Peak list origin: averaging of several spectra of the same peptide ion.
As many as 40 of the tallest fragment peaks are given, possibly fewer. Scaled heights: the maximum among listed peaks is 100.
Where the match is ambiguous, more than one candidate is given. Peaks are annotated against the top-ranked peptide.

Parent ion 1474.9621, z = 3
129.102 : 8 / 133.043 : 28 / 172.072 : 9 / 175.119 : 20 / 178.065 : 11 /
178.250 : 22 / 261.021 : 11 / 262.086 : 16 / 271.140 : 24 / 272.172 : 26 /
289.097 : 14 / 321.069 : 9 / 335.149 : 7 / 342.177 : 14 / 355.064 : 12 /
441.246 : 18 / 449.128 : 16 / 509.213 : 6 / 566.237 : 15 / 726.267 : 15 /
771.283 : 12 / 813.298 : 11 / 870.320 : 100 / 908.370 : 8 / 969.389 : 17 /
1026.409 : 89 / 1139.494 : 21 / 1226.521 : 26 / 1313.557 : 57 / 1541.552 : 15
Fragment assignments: y8 at 870.320; y10 at 1026.409; y13 at 1313.557; imm(C(cam)) at 133.043; y12 at 1226.521; b3 at 271.140; y11 at 1139.494; y1 at 175.119; b5 at 441.246; y9 at 969.389; int. TC[Carbamidomethyl] at 262.086; y5 at 566.237; y6 at 726.267; b4 at 342.177; y7 at 813.298; b2 at 172.072; y2 at 335.149; y4 at 509.213
Possible identities: {"GNVAVSTGLC[Carbamidomethyl]APC[Carbamidomethyl]GQLNTTC[Carbamidomethyl]GGGSC[Carbamidomethyl]GVGSC[Carbamidomethyl]GISSLGVGSC[Carbamidomethyl]GSSC[Carbamidomethyl]R": 0.90}
Monoisotopic mass: 4421.8644 Da | Cleavages seen: 16 of 44 | Order not fixed by the main ion series: G1-N2, S6-I32

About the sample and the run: Sample origin: Homo sapiens. The spectra were recorded with HCD fragmentation.